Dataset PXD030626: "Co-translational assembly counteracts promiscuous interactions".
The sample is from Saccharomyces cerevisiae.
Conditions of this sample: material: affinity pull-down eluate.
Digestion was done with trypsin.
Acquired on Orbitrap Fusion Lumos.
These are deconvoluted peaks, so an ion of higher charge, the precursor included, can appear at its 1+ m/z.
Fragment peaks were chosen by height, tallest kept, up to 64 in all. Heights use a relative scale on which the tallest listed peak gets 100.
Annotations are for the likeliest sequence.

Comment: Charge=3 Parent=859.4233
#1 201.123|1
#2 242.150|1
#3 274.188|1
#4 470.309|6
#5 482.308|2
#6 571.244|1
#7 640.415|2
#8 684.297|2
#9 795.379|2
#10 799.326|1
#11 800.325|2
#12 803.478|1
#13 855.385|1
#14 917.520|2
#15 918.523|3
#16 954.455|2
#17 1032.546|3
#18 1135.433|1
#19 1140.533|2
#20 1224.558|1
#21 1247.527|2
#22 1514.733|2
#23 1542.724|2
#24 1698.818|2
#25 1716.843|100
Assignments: 201.123 (internal TV) | 242.150 (internal AIG) | 1542.724 (y14-H2O+) | 1698.818 (y16-H2O+) | 1716.843 (y16+)
Proposed peptide: DTVM(ox)VAIGGGVIGDM(ox)IGFVASTFMR [very weak, 25%]; alternatively DTVM(ox)VAIGGGVIGDMIGFVASTFM(ox)R [very weak, 15%]; alternatively DTVMVAIGGGVIGDM(ox)IGFVASTFM(ox)R [very weak, 15%]; alternatively other [weak, 45%]